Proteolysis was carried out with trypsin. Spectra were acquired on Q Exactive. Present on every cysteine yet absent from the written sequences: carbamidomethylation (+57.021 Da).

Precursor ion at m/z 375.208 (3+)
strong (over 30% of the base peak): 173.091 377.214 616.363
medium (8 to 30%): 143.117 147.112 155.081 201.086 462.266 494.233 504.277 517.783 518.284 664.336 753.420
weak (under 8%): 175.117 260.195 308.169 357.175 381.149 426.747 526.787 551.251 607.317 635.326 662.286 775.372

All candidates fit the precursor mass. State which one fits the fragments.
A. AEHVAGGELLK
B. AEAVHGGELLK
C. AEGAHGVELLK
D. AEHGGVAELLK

B; AEAVHGGELLK. Tally of matched b and y ions: 6 for A, 9 for B, 5 for C and 6 for D.

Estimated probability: 99%
Interpreted peaks: y1 147.112 | a2 173.091 | b2 201.086 | y2 260.195 | AVH internal 308.169 | GGEL internal 357.175 | y7++ 377.214 | HGGE internal 381.149 | y8++ 426.747 | y9++ 462.266 | y10-H2O++ 517.783 | y10-H2O++ isotope 518.284 | y10++ 526.787 | y6 616.363 | y7 753.420